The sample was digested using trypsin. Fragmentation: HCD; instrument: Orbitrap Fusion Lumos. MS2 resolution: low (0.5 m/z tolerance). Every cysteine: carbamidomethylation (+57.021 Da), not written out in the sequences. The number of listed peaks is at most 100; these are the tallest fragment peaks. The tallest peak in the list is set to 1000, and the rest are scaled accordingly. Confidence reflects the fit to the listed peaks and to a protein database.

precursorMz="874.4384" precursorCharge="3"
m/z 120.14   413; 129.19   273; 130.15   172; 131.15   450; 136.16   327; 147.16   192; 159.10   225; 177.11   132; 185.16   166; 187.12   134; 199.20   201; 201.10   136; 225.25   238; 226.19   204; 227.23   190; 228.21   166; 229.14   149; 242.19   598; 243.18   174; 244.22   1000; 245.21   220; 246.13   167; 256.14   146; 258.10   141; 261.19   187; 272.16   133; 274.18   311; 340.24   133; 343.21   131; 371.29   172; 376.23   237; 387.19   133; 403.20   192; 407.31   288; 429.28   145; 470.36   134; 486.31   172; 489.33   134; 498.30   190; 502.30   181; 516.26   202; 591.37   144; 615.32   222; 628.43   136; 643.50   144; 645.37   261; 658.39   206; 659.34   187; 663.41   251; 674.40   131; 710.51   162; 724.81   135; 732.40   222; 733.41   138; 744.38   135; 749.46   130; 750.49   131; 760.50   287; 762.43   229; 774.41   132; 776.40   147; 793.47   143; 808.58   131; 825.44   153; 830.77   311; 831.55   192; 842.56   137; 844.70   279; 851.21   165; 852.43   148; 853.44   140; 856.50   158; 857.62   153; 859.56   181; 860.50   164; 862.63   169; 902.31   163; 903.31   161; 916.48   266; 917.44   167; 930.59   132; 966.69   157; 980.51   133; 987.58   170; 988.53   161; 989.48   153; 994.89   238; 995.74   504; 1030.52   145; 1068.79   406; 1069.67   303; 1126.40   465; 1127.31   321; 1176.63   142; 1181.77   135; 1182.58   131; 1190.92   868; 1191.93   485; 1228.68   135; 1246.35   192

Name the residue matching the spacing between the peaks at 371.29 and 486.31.
Subtraction gives 115.02, which matches the residue mass of aspartate (D) (115.03).

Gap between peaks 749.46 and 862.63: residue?
The match is leucine or isoleucine (L/I): gap 113.17, residue mass 113.08.

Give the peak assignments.
Imm-F: 120.14
Imm-Y: 136.16
y1: 147.16
b2: 242.19
y2: 244.22
a3: 343.21
b3: 371.29
y3: 407.31
b4: 486.31
y4-H2O: 502.30
y5: 591.37
b5-H2O: 615.32
y7: 749.46
b15²⁺: 830.77
y16²⁺: 844.70
y8: 862.63
y17²⁺: 902.31
b8-H2O: 916.48
b8-H2O iso1: 917.44
y18²⁺: 966.69
b18²⁺: 980.51
y20²⁺: 1068.79
y21²⁺: 1126.40
y22²⁺: 1190.92

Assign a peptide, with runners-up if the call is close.
LQEDFGEDAGIRDVDVLSAALYPK [99%]

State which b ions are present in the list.
b2, b3, b4, b15 and b18.

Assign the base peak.
Ion y2 is the peak at m/z 244.22: the last 2 residues (PK), charge 1+.